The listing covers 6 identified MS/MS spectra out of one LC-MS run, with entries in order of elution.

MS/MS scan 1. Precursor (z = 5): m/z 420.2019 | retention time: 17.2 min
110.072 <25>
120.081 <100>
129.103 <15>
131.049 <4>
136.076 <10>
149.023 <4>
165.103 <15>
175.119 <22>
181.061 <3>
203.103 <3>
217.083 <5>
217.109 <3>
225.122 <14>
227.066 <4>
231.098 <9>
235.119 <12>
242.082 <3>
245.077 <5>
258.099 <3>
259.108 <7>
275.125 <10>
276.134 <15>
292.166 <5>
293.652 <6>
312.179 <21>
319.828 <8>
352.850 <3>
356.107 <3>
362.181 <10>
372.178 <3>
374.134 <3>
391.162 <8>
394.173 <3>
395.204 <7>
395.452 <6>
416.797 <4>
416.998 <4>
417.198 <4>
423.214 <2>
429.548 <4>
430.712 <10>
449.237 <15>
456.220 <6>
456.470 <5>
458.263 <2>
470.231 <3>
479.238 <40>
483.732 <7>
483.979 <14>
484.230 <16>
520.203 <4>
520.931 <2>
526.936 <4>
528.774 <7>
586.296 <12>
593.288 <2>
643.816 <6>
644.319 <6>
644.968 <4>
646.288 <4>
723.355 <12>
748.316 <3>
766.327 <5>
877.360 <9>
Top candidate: FQDEYKTEVPHHHHHR
Chance of being right: 0.99
Formula: C93H129N31O26 | Precursor mass error: +0.3 ppm
Peak identities: 175.119 -> y1+ | 312.179 -> y2+ | 449.237 -> y3+ | 225.122 -> y3++ | 586.296 -> y4+ | 293.652 -> y4++ | 723.355 -> y5+ | 362.181 -> y5++ | 430.712 -> y6++ | 479.238 -> y7++ | 319.828 -> y7+++ | 528.774 -> y8++ | 352.850 -> y8+++ | 593.288 -> y9++ | 643.816 -> y10++ | 429.548 -> y10+++ | 276.134 -> b2+ | 391.162 -> b3+ | 520.203 -> b4+ | 259.108 -> b2-NH3+ | 374.134 -> b3-NH3+ | 416.797 -> parent-NH3^5 | 203.103 -> int. TE-CO | 217.083 -> int. DE-CO | 227.066 -> int. DE-H2O | 231.098 -> int. TE | 235.119 -> int. PH | 245.077 -> int. DE | 275.125 -> int. HH | 292.166 -> int. YK | 372.178 -> int. PHH | 458.263 -> int. KTEV | 110.072 -> H immonium | 120.081 -> F immonium | 136.076 -> Y immonium | 416.998 -> parent-NH3^5 iso1 | 417.198 -> parent-NH3^5 iso2 | 644.319 -> y10++ iso1

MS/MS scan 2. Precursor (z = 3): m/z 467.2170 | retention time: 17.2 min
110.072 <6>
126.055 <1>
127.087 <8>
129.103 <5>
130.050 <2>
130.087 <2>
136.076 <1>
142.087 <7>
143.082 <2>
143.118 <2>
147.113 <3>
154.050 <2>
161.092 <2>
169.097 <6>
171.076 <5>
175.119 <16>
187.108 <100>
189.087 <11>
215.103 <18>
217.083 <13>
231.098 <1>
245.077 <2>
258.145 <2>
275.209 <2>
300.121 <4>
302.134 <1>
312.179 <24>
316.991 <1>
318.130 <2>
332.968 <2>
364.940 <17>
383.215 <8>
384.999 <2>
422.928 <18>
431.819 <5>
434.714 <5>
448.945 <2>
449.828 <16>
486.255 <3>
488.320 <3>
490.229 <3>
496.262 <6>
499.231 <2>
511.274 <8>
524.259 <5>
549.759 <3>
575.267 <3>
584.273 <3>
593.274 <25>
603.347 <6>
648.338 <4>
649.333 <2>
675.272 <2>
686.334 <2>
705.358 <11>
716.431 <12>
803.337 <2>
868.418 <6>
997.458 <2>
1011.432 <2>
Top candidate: DVSTEYGHQAHR
Chance of being right: 0.99
Formula: C58H86N20O21 | Precursor mass error: +1.1 ppm
Peak identities: 175.119 -> y1+ | 312.179 -> y2+ | 383.215 -> y3+ | 511.274 -> y4+ | 648.338 -> y5+ | 705.358 -> y6+ | 868.418 -> y7+ | 434.714 -> y7++ | 997.458 -> y8+ | 499.231 -> y8++ | 549.759 -> y9++ | 593.274 -> y10++ | 215.103 -> b2+ | 302.134 -> b3+ | 490.229 -> y8-H2O++ | 584.273 -> y10-H2O++ | 187.108 -> a2+ | 161.092 -> int. ST-CO | 171.076 -> int. ST-H2O | 189.087 -> int. ST | 231.098 -> int. TE | 300.121 -> int. STE-H2O | 318.130 -> int. STE | 110.072 -> H immonium | 136.076 -> Y immonium

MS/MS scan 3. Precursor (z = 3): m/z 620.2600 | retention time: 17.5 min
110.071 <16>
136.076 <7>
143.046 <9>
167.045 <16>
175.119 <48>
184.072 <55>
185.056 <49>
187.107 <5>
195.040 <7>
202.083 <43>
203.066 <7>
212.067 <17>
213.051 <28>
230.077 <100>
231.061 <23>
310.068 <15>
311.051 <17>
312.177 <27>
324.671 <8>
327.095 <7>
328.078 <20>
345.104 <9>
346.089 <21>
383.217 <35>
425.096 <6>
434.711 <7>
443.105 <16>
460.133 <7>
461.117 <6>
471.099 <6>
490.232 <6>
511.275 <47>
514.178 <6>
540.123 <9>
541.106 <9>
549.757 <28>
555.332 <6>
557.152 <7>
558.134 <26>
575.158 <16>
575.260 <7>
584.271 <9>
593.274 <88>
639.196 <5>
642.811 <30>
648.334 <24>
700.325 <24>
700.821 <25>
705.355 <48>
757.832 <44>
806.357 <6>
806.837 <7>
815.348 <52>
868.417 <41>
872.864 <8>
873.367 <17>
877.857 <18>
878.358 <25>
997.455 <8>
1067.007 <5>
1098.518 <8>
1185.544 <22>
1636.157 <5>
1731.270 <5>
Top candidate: NDDDDVSTEYGHQAHR
Chance of being right: 0.99
Formula: C74H107N25O32 | Precursor mass error: +3.6 ppm
Peak identities: 175.119 -> y1+ | 312.177 -> y2+ | 383.217 -> y3+ | 511.275 -> y4+ | 648.334 -> y5+ | 324.671 -> y5++ | 705.355 -> y6+ | 868.417 -> y7+ | 434.711 -> y7++ | 997.455 -> y8+ | 1098.518 -> y9+ | 549.757 -> y9++ | 1185.544 -> y10+ | 593.274 -> y10++ | 642.811 -> y11++ | 700.325 -> y12++ | 757.832 -> y13++ | 815.348 -> y14++ | 872.864 -> y15++ | 230.077 -> b2+ | 345.104 -> b3+ | 460.133 -> b4+ | 575.158 -> b5+ | 490.232 -> y8-H2O++ | 584.271 -> y10-H2O++ | 806.837 -> y14-NH3++ | 212.067 -> b2-H2O+ | 213.051 -> b2-NH3+ | 327.095 -> b3-H2O+ | 328.078 -> b3-NH3+ | 443.105 -> b4-NH3+ | 557.152 -> b5-H2O+ | 558.134 -> b5-NH3+ | 202.083 -> a2+ | 187.107 -> int. VS | 203.066 -> int. DD-CO | 231.061 -> int. DD | 346.089 -> int. DDD | 461.117 -> int. DDDD | 110.071 -> H immonium | 136.076 -> Y immonium | 700.821 -> y12++ iso1

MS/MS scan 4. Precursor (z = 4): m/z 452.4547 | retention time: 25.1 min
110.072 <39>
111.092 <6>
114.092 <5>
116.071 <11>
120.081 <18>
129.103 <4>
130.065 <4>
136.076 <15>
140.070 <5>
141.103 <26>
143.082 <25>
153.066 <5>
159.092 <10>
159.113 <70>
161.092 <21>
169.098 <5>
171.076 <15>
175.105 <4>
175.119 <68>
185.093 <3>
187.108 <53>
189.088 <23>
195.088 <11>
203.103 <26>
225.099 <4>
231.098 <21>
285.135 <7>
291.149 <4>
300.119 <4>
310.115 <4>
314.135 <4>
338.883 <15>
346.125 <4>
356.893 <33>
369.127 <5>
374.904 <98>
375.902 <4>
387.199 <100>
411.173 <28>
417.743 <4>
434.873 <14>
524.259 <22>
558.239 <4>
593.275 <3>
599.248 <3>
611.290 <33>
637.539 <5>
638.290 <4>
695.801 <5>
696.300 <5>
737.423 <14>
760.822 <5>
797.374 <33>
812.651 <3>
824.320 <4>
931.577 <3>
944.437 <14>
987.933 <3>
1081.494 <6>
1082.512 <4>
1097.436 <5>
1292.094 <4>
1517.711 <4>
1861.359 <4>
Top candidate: VSTEN(+0.98)GHHFWSHPDR
Chance of being right: 0.99
Formula: C79H107N25O25 | Precursor mass error: +1.5 ppm
Peak identities: 175.119 -> y1+ | 387.199 -> y3+ | 524.259 -> y4+ | 611.290 -> y5+ | 797.374 -> y6+ | 944.437 -> y7+ | 1081.494 -> y8+ | 638.290 -> y10++ | 695.801 -> y11++ | 187.108 -> b2+ | 593.275 -> y5-H2O+ | 169.098 -> b2-H2O+ | 159.113 -> a2+ | 161.092 -> int. ST-CO | 171.076 -> int. ST-H2O | 189.088 -> int. ST | 195.088 -> int. GH | 203.103 -> int. TE-CO | 225.099 -> int. SH | 231.098 -> int. TE | 285.135 -> int. HF | 310.115 -> int. N(+0.98)GH | 346.125 -> int. TEN(+0.98) | 110.072 -> H immonium | 120.081 -> F immonium | 159.092 -> W immonium | 696.300 -> y11++ iso1

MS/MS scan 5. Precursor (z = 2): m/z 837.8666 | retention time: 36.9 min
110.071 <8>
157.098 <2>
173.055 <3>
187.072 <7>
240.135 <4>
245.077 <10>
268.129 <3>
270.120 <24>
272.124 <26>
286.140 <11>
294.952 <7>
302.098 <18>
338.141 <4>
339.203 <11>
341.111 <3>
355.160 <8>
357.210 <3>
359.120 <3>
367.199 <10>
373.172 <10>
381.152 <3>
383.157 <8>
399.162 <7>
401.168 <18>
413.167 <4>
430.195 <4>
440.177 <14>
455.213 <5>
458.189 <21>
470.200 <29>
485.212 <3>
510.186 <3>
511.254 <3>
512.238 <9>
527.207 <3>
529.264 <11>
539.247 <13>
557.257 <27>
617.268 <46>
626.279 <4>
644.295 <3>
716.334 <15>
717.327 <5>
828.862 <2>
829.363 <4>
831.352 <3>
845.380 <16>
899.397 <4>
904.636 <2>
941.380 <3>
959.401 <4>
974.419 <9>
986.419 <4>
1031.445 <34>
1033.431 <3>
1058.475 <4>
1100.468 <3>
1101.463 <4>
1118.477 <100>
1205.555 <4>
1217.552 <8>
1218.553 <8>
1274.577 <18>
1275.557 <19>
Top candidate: VGDEGVSGEEVFAEHGG
Chance of being right: 0.99
Formula: C70H103N19O29 | Precursor mass error: +1.0 ppm
Peak identities: 270.120 -> y3+ | 399.162 -> y4+ | 470.200 -> y5+ | 617.268 -> y6+ | 716.334 -> y7+ | 845.380 -> y8+ | 974.419 -> y9+ | 1031.445 -> y10+ | 1118.477 -> y11+ | 1217.552 -> y12+ | 1274.577 -> y13+ | 157.098 -> b2+ | 272.124 -> b3+ | 401.168 -> b4+ | 458.189 -> b5+ | 557.257 -> b6+ | 644.295 -> b7+ | 959.401 -> b10+ | 1058.475 -> b11+ | 381.152 -> y4-H2O+ | 1100.468 -> y11-H2O+ | 383.157 -> b4-H2O+ | 440.177 -> b5-H2O+ | 539.247 -> b6-H2O+ | 626.279 -> b7-H2O+ | 941.380 -> b10-H2O+ | 373.172 -> a4+ | 430.195 -> a5+ | 529.264 -> a6+ | 828.862 -> parent-H2O++ | 829.363 -> parent-NH3++ | 173.055 -> int. GD | 187.072 -> int. EG | 245.077 -> int. DE | 268.129 -> int. EGV-H2O | 286.140 -> int. EGV | 302.098 -> int. GDE | 359.120 -> int. GDEG | 485.212 -> int. FAEH | 110.071 -> H immonium | 1101.463 -> y11-H2O+ iso1 | 1218.553 -> y12+ iso1

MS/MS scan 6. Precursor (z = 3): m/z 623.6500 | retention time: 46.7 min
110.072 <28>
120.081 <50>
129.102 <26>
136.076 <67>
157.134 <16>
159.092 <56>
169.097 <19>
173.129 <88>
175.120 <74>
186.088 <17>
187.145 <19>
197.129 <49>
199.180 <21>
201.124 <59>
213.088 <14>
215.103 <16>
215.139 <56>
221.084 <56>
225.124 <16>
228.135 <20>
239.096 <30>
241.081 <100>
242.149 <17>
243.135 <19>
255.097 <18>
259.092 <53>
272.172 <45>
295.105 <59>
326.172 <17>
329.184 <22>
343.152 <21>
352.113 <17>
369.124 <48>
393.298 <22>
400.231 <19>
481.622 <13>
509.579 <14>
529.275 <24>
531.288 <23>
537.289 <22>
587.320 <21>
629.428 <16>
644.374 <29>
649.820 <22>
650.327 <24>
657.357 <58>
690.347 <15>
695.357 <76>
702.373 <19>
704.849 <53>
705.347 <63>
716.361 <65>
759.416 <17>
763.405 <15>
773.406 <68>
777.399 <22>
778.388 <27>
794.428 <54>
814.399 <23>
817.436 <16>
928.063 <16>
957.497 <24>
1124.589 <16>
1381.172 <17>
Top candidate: EITVQFGHYVASHQPR
Chance of being right: 0.99
Formula: C84H125N25O24 | Precursor mass error: -2.5 ppm
Peak identities: 175.120 -> y1+ | 272.172 -> y2+ | 400.231 -> y3+ | 537.289 -> y4+ | 695.357 -> y6+ | 794.428 -> y7+ | 957.497 -> y8+ | 649.820 -> y11++ | 243.135 -> b2+ | 777.399 -> y7-NH3+ | 704.849 -> y12-H2O++ | 705.347 -> y12-NH3++ | 225.124 -> b2-H2O+ | 326.172 -> b3-H2O+ | 215.139 -> a2+ | 329.184 -> int. TVQ | 110.072 -> H immonium | 120.081 -> F immonium | 136.076 -> Y immonium | 650.327 -> y11++ iso1

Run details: The sample was prepared from Homo sapiens. Precursors were fragmented using HCD.